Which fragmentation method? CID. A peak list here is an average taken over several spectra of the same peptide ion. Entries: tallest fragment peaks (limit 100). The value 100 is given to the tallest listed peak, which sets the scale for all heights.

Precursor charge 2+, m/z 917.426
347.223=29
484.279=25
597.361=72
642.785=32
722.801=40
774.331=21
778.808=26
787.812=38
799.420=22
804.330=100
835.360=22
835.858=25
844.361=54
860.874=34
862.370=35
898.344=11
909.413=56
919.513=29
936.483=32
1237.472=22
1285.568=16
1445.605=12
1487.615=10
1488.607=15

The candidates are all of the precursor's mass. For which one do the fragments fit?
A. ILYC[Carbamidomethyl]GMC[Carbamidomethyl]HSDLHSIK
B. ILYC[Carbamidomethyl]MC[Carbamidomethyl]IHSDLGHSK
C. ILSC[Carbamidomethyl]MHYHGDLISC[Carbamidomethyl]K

The answer is A. Count of matched b and y ions: 14 for A, 5 for B and 3 for C.

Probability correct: 99%
What each peak is:
* 347.223 = y3
* 484.279 = y4
* 597.361 = y5
* 642.785 = y11^2+
* 722.801 = y12^2+
* 778.808 = b13-H2O^2+
* 787.812 = b13^2+
* 799.420 = y7
* 804.330 = y13^2+
* 835.360 = b14-H2O^2+
* 835.858 = b14-H2O^2+ isotope
* 844.361 = b14^2+
* 860.874 = y14^2+
* 898.344 = b7
* 936.483 = y8
* 1237.472 = b10
* 1487.615 = b12
* 1488.607 = b12 isotope